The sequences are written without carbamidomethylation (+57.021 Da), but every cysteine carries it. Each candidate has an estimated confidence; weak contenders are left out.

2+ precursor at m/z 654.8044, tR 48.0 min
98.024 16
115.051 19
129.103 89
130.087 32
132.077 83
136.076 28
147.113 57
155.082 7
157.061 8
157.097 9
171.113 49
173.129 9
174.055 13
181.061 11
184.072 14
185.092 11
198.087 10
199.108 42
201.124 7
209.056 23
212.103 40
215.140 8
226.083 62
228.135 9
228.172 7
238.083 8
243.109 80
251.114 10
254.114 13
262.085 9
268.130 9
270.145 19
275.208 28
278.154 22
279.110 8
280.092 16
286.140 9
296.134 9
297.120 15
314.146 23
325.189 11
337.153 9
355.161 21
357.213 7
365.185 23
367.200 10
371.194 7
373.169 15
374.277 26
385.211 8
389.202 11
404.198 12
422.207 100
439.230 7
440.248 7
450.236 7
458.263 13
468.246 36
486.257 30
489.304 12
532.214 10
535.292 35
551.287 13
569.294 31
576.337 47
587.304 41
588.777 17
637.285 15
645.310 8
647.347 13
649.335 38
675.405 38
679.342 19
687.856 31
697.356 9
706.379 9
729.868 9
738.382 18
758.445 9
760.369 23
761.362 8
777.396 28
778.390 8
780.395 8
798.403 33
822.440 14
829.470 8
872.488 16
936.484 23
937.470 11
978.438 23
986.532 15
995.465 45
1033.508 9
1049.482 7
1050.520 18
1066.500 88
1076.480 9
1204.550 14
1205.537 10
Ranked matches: {"NQAW[Dioxidation]QNIGSMK": 0.90}
Modified residues: dioxidation on W4; Elemental formula: C54H85N17O19S; Monoisotopic mass: 1307.5928 Da; Mass error: +1.1 ppm; Share of listed intensity explained: 40%; Cleavages seen: 9 of 10; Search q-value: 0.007; Protein: Outer membrane protein (PBR_0332, D8DXY3); Location: 755-765; Observed mass: 1307.594 Da; Order not fixed by the main ion series: N1-Q2
Peak annotations: 129.103 = y1-H2O, 130.087 = y1-NH3, 147.113 = y1, 226.083 = b2-NH3, 243.109 = b2, 278.154 = y2, 296.134 = b3-H2O, 297.120 = b3-NH3, 314.146 = b3, 365.185 = y3, 389.202 = y7^2+, 404.198 = y4-H2O, 422.207 = y4, 532.214 = b4, 535.292 = y5, 588.777 = y10-H2O^2+, 649.335 = y6, 760.369 = y7-NH3, 777.396 = y7, 978.438 = y8-NH3, 995.465 = y8, 1049.482 = y9-NH3, 1066.500 = y9

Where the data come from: Sample organism: Segatella baroniae B14. The sample: strain: B14; material: cells; medium: M2-B. The sample was digested using trypsin. Spectra were acquired by HCD fragmentation; the instrument was Q Exactive HF.